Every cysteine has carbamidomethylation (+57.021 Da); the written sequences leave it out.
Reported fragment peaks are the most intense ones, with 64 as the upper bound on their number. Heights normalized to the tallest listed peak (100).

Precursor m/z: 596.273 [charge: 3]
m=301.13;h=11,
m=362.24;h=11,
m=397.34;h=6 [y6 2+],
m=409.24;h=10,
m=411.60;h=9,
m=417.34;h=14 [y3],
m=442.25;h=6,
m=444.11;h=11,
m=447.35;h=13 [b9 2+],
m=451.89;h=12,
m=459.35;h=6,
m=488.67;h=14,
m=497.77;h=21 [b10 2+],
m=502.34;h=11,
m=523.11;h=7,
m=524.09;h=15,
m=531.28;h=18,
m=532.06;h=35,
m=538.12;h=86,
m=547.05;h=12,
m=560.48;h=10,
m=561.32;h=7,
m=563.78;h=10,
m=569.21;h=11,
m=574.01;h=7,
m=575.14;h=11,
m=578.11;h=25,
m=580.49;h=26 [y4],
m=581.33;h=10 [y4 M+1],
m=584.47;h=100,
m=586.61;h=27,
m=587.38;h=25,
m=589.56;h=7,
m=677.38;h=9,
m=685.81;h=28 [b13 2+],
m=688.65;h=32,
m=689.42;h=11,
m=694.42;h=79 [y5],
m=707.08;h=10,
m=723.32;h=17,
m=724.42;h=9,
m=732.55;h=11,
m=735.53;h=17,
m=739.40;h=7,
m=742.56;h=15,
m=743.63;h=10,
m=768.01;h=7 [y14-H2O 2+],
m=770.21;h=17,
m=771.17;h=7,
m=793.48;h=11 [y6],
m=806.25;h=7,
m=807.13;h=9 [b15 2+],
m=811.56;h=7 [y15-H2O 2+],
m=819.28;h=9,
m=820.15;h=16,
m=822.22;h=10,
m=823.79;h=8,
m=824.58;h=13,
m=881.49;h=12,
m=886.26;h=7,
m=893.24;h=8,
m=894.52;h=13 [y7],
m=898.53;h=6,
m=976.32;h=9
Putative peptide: M(ox)SASQETAATVNYNQR
Est. probability: 99%
Mods: oxidation on M1
Elemental formula: C71H115N23O29S
Matched intensity: 24%
Bonds covered: 6 of 15
Observed mass: 1785.797 Da

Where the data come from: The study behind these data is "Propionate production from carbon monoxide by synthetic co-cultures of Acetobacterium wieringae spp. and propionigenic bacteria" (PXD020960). Species in the dataset: Acetobacterium wieringae and Anaerotignum neopropionicum DSM 3847. The sample: strain: Acetobacterium wieringae strain JM + Anaerotignum neopropionicum DSM 3847; material: cell pellet; treatment: carbon monoxide with 20 mM acetate; medium: basal medium with 1 mM formate, 0.1 g/L yeast extract, 20 mM acetate, CO/N2/CO2 (50:30:20) headspace; time: day 15; extract: SDS lysate, in-gel trypsin digest; fraction: gel slice 2. Proteins were cut into peptides with trypsin. For these measurements the instrument was LTQ Orbitrap and fragmentation was done by CID. MS2 resolution: low (0.5 m/z tolerance).